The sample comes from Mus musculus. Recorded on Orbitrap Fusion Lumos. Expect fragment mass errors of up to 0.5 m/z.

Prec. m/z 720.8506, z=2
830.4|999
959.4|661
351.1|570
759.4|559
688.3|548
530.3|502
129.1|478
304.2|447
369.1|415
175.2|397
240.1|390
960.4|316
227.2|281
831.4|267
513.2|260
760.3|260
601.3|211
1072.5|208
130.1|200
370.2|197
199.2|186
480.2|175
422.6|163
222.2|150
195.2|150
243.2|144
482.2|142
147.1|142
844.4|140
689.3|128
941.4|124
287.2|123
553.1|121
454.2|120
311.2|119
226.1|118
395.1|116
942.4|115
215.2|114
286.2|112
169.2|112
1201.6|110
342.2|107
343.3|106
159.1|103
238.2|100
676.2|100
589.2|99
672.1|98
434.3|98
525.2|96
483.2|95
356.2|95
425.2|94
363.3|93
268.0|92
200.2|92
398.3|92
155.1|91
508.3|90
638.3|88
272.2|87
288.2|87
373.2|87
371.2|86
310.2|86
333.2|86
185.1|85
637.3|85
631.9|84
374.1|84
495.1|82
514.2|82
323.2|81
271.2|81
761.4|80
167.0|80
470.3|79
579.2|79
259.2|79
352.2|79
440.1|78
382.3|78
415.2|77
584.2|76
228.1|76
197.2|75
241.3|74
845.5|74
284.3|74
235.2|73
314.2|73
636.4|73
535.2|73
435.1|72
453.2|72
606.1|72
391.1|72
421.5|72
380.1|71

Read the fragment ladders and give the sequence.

Precursor at m/z 720.8506 and 2+, hence neutral mass 1439.687 Da.

The y-ion series, read from the C-terminus, with a start of 19.018 (water plus a proton):
y1 175.2: +156.2 = R
y2 304.2: +129.0 = E
y4 530.3: +226.1 = a gap that may be E + P, or L/I + L/I (this step gives no order)
y5 601.3: +71.0 = A
y6 688.3: +87.0 = S
y7 759.4: +71.1 = A
y8 830.4: +71.0 = A
y9 959.4: +129.0 = E
y10 1072.5: +113.1 = L/I
y11 1201.6: +129.1 = E
From the last y ion to the intact peptide (MH+): 239.1 = a gap, left open

Take a proton (1.007) as the start and read the b series from the N-terminus:
b? 240.1: +239.1 = a gap, left open
b? 369.1: +129.0 = E
b? 482.2: +113.1 = L/I

Sequence with mass gaps: [gap 239.1]ELEAASA[gap 226.1]ER. Read L as L or I.

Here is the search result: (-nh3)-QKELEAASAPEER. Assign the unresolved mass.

239.1 = (-nh3)-QK (calculated 239.127)
226.1 = PE (calculated 226.095)
Its calculated mass is 1439.689 Da, and the precursor gives 1439.687.

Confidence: very strong
Identified fragments:
mz,ion
175.2,y1
222.2,b2-H2O
240.1,b2
304.2,y2
351.1,b3-H2O
369.1,b3
380.1,y7²⁺
415.2,y3-H2O
454.2,a4
480.2,y9²⁺
482.2,b4
513.2,y4-NH3
514.2,y4-NH3 isotope
530.3,y4
601.3,y5
688.3,y6
689.3,y6 isotope
759.4,y7
760.3,y7 isotope
830.4,y8
831.4,y8 isotope
941.4,y9-H2O
959.4,y9
960.4,y9 isotope
1072.5,y10
1201.6,y11